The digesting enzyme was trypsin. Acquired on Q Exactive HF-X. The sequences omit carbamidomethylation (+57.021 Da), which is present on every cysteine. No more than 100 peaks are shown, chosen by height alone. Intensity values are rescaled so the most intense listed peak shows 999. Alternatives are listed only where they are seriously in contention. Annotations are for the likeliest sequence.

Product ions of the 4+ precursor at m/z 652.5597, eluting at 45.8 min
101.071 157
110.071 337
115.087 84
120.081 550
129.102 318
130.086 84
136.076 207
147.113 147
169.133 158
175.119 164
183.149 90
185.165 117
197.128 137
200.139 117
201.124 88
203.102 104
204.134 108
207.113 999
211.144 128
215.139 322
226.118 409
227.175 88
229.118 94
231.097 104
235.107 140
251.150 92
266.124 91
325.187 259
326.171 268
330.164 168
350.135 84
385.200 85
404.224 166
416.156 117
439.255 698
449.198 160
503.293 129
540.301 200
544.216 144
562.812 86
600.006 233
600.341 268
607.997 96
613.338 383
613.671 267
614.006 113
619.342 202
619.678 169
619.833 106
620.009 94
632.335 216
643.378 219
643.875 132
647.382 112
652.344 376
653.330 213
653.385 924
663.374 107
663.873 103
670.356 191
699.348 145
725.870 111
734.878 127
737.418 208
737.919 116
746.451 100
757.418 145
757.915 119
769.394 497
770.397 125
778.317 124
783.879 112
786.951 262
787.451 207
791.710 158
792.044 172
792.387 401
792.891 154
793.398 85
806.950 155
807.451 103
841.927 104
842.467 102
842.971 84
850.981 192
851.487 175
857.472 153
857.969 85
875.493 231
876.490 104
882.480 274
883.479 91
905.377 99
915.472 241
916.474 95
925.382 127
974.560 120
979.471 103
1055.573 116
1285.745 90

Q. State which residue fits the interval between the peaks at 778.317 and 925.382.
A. Gap: 147.065 | Match: phenylalanine (F) | Residue mass: 147.068

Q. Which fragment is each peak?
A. y1 at 175.119 | y3 at 404.224 | y4 at 503.293 | y5 at 632.335 | y6 at 769.394 | y6^2 at 385.200 | y7 at 882.480 | y9^2 at 562.812 | y10^2 at 619.833 | y11^2 at 670.356 | y12^2 at 734.878 | y13^2 at 792.387 | y14^2 at 841.927 | y19^3 at 791.710 | b2 at 235.107 | b3 at 350.135 | b6 at 778.317 | b7 at 925.382 | y12-18^2 at 725.870 | y13-17^2 at 783.879 | a2 at 207.113 | int(EVT) at 330.164 | int(DYH) at 416.156 | int(DYHQ) at 544.216 | Q immonium at 101.071 | H immonium at 110.071 | F immonium at 120.081 | Y immonium at 136.076 | y6 13C at 770.397 | y19^3 13C at 792.044 | y13^2 13C at 792.891 | y13^2 13C2 at 793.398 | y7 13C at 883.479

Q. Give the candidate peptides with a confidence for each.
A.
1. SFDYHQFVDETNNKIHEVTQR (confidence 99%)

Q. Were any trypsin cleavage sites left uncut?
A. It contains 1, located after K14.